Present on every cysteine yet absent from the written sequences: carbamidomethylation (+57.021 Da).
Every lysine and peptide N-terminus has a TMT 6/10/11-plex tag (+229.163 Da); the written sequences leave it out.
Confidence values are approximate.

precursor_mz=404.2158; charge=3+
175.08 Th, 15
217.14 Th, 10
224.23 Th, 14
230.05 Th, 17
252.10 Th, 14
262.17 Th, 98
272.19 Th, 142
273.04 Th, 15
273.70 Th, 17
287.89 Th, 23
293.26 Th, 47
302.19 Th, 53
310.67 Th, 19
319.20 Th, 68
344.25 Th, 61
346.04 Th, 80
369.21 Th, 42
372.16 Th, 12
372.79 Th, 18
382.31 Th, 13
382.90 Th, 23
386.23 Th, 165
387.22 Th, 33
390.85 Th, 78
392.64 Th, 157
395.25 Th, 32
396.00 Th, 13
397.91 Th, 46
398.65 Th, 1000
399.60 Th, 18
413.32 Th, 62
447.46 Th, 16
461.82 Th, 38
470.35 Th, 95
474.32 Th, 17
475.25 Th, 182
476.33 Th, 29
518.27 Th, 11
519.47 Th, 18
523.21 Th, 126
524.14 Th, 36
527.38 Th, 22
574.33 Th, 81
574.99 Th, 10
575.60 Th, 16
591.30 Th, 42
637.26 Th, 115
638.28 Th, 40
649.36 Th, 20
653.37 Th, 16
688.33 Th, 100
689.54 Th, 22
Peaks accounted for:
272.19	y2
386.23	y3
523.21	y4
262.17	y4^2
637.26	y5
319.20	y5^2
344.25	b1
475.25	b2
574.33	b3
688.33	b4
413.32	b5^2
470.35	b6^2
398.65	precursor-H2O^3
387.22	y3+i
476.33	b2+i
524.14	y4+i
638.28	y5+i
What it could be:
1. NMVNHNPR (confidence 99%)
Precursor error: +1.3 ppm; Intensity explained: 70%; Backbone bonds with an ion: 6 of 7; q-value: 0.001; Observed mass: 1209.626 Da; Stretches of unproven order: P7-R8

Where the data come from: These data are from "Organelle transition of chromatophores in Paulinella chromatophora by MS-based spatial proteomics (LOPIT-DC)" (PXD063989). The sample is from Paulinella chromatophora. Bead-beating lysis, differential centrifugation into 10 fractions plus lysate; protein aggregation capture with trypsin digestion; TMT 11-plex labelling and pooling; 8 peptide fractions by BioSPE PepFrac tips; Orbitrap Fusion Lumos. Protease: trypsin. Precursors were fragmented using CID; instrument: Orbitrap Fusion Lumos. Fragment masses are of low resolution, good to about 0.5 m/z.